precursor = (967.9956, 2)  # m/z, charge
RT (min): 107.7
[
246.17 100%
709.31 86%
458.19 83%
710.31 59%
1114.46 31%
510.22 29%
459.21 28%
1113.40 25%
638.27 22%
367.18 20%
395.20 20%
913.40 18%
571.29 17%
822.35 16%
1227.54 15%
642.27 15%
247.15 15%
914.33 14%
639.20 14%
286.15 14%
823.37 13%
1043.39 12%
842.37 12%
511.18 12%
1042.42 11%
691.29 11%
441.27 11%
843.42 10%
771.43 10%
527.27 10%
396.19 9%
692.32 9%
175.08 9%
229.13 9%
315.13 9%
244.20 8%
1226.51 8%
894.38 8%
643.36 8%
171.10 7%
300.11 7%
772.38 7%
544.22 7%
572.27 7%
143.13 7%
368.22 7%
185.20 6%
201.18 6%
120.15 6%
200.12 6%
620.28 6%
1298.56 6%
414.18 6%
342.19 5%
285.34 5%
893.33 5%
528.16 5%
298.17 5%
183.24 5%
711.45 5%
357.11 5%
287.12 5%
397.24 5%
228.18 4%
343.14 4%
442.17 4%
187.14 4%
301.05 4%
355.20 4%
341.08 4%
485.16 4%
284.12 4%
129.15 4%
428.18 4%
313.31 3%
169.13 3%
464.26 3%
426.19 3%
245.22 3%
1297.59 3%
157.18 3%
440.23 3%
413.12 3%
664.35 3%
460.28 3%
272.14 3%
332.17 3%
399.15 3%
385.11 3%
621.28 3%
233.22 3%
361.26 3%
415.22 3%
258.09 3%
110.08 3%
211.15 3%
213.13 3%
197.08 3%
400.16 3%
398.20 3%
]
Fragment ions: none made
Leading candidate: no confident match
Neutral mass: 1933.977 Da

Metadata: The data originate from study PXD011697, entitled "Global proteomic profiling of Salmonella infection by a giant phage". The sample derives from Salmonella phage SPN3US. The sample: material: cells; medium: M9CA medium with glucose. The proteins underwent trypsin digestion. Note that the instrument was Orbitrap Fusion Lumos. Fragment tolerance: 0.5 m/z.